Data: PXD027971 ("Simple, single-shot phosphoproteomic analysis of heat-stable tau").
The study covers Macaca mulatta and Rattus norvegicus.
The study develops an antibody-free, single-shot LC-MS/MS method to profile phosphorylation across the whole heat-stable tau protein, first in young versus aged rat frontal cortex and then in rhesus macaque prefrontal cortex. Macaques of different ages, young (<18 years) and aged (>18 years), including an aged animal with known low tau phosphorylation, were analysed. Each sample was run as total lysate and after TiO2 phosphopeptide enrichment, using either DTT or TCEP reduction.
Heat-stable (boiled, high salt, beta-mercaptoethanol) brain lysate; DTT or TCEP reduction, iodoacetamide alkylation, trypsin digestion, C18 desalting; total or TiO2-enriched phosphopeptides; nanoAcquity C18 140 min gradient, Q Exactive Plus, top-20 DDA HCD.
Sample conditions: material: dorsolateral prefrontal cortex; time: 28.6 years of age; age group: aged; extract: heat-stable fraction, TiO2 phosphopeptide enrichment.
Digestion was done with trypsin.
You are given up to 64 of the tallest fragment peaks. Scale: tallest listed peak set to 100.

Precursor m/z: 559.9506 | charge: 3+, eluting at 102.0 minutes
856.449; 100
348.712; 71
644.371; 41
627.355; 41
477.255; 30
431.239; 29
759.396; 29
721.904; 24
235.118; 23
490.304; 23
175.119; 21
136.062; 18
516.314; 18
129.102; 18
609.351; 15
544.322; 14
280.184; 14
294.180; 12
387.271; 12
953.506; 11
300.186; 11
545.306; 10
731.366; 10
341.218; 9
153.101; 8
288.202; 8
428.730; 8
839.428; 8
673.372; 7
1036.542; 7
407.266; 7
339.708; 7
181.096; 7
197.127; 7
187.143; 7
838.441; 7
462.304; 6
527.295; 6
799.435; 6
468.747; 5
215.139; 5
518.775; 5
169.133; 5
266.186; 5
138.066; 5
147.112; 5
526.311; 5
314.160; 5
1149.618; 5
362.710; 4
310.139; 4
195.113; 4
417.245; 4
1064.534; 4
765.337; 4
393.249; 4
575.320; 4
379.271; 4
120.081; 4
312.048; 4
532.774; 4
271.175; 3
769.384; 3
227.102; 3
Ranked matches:
- HPPVLT[Phospho]PPDQEVIR | secure, 99%
Modifications: phosphorylation on T6
Calculated mass: 1676.8287 Da
Error: +0.7 ppm
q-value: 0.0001
Order not shown by the fragments: H1-P2, P3-V4
Interpreted peaks: PV-CO internal (169.133), y1 (175.119), PP internal (195.113), PV internal (197.127), b2 (235.118), y2-NH3 (271.175), y2 (288.202), PPV internal (294.180), PPD internal (310.139), b3-H2O (314.160), b7-H3PO4^2+ (362.710), y3 (387.271), PPVL internal (407.266), y7^2+ (428.730), b4 (431.239), b9-H3PO4^2+ (468.747), y8^2+ (477.255), y4 (516.314), y9-H3PO4^2+ (518.775), b5-H2O (526.311), p-H3PO4^3+ (527.295), b10-H3PO4^2+ (532.774), b5 (544.322), y10-H3PO4^2+ (575.320), b6-H3PO4 (627.355), y5 (644.371), y12-H3PO4^2+ (673.372), y13-H3PO4^2+ (721.904), y6 (759.396), y7-H2O (838.441), y7-NH3 (839.428), y7 (856.449), y8 (953.506), y9-H3PO4 (1036.542), y10-H3PO4 (1149.618)